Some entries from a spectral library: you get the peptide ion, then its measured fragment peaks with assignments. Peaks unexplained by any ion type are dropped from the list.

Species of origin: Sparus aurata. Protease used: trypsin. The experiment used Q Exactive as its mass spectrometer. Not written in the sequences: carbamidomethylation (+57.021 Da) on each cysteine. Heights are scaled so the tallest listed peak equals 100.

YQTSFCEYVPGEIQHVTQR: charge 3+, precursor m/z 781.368
> 175.118,7 (y1)
> 275.101,9 (b2-NH3)
> 284.122,10 (int. PGE)
> 292.127,25 (b2)
> 383.189,4 (int. VPGE)
> 404.223,8 (y3)
> 437.146,5 (int. FCE)
> 453.142,12 (int. CEY)
> 503.292,5 (y4)
> 534.282,4 (y9++)
> 582.807,37 (y10++)
> 632.342,4 (y11++)
> 640.346,11 (y5)
> 768.408,9 (y6)
> 770.280,3 (b6-NH3)
> 881.489,10 (y7)
> 1067.555,6 (y9)
> 1147.586,3 (y10-NH3)
> 1164.605,100 (y10)
> 1263.667,13 (y11)
> 1264.672,13 (y11 M+1)
Chance of being right: 0.99

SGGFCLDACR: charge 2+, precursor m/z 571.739
> 86.096,37 (imm. L/I)
> 88.039,2 (imm. D)
> 112.086,2 (imm. R-NH3)
> 117.065,10 (a2)
> 120.080,100 (imm. F)
> 133.042,24 (imm. C(cam))
> 145.060,21 (b2)
> 158.091,3 (y1-NH3)
> 175.118,20 (y1)
> 177.101,26 (int. GF-CO)
> 184.070,2 (b3-H2O)
> 201.122,10 (int. LD-CO)
> 202.081,37 (b3)
> 205.096,5 (int. GF)
> 229.117,3 (int. LD)
> 246.125,9 (int. CL-CO)
> 262.116,3 (int. GGF)
> 274.119,5 (int. CL)
> 308.104,6 (int. FC)
> 318.121,6 (y2-NH3)
> 321.153,29 (a4)
> 331.139,3 (b4-H2O)
> 335.147,8 (y2)
> 349.148,7 (b4)
> 365.125,5 (int. GFC)
> 388.660,3 (y6-H2O++)
> 389.144,4 (int. CLD)
> 397.665,11 (y6++)
> 406.184,40 (y3)
> 471.199,3 (y7++)
> 481.183,2 (a5)
> 504.183,2 (y4-NH3)
> 509.178,2 (b5)
> 521.210,54 (y4)
> 634.293,58 (y5)
> 777.295,4 (y6-NH3)
> 794.322,72 (y6)
> 941.388,6 (y7)
> 998.410,7 (y8)
Chance of being right: 0.99